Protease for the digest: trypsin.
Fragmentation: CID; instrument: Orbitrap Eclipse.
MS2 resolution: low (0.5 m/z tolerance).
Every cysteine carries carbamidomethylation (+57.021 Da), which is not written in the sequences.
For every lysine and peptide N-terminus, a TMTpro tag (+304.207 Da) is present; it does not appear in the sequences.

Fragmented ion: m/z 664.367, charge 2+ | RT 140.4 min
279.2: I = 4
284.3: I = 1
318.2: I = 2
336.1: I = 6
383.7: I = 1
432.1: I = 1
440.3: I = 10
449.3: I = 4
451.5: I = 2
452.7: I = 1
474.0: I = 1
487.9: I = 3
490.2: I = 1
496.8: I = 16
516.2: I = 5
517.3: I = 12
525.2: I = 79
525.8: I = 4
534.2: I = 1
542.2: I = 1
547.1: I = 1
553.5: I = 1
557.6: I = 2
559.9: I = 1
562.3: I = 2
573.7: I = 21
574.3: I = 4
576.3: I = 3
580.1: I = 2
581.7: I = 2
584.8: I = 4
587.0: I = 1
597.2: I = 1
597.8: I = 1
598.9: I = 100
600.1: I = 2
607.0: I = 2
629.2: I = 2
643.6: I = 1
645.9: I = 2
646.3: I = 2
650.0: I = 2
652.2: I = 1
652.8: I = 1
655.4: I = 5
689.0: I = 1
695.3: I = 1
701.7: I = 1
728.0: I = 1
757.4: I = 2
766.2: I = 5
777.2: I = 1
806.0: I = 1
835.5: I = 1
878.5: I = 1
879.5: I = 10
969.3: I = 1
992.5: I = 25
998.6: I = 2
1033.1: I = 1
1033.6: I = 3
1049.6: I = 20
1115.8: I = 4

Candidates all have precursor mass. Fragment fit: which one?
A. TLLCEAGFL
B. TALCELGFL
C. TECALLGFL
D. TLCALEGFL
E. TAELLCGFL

Selected: C, TECALLGFL. Number of matched b and y ions: 4 for A, 6 for B, 9 for C, 4 for D and 4 for E.

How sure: 99%
Peak annotations:
279.2 → y2
336.1 → y3
449.3 → y4
562.3 → y5
879.5 → b5
992.5 → b6
1049.6 → b7
517.3 → b2-H2O
655.4 → prec-H2O^2